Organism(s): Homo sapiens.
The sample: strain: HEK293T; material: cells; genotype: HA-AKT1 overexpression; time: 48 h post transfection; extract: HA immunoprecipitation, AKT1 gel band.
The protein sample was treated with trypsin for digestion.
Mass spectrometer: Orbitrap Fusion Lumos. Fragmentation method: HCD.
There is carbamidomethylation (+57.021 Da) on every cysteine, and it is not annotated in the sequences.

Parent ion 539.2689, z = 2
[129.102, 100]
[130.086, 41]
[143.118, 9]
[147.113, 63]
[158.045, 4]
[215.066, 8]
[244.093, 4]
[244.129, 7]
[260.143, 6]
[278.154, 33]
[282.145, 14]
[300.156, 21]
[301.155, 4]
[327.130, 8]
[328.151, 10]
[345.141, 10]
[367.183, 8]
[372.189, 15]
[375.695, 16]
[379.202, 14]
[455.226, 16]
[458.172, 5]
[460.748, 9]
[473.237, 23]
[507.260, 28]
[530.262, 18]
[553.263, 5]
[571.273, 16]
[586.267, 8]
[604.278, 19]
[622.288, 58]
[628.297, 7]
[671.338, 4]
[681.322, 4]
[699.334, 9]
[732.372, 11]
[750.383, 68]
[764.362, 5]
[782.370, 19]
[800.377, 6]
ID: [+27.9949]-EGIKDGATMK
Match confidence: 0.90
Other candidates: none close
Elemental formula: C44H76N12O17S
Residues whose order the peaks leave open: none
Fragment matches:
[129.102, 100] (y(1)-H2O)
[130.086, 41] (y(1)-NH3)
[143.118, 9] (?)
[147.113, 63] (y(1))
[158.045, 4] (b(1))
[215.066, 8] (b(2))
[244.093, 4] (DGA internal)
[244.129, 7] (KD internal)
[260.143, 6] (y(2)-H2O)
[278.154, 33] (y(2))
[282.145, 14] (?)
[300.156, 21] (a(3))
[301.155, 4] (?)
[327.130, 8] (?)
[328.151, 10] (b(3))
[345.141, 10] (DGAT internal)
[367.183, 8] (y(7)-NH3++)
[372.189, 15] (KDGA internal)
[375.695, 16] (y(7)++)
[379.202, 14] (y(3))
[455.226, 16] (?)
[458.172, 5] (?)
[460.748, 9] (y(9)++)
[473.237, 23] (?)
[507.260, 28] (y(5))
[530.262, 18] (precursor-H2O++)
[553.263, 5] (b(5)-H2O)
[571.273, 16] (b(5))
[586.267, 8] (?)
[604.278, 19] (y(6)-H2O)
[622.288, 58] (y(6))
[628.297, 7] (b(6))
[671.338, 4] (a(7))
[681.322, 4] (b(7)-H2O)
[699.334, 9] (b(7))
[732.372, 11] (y(7)-H2O)
[750.383, 68] (y(7))
[764.362, 5] (?)
[782.370, 19] (b(8)-H2O)
[800.377, 6] (b(8))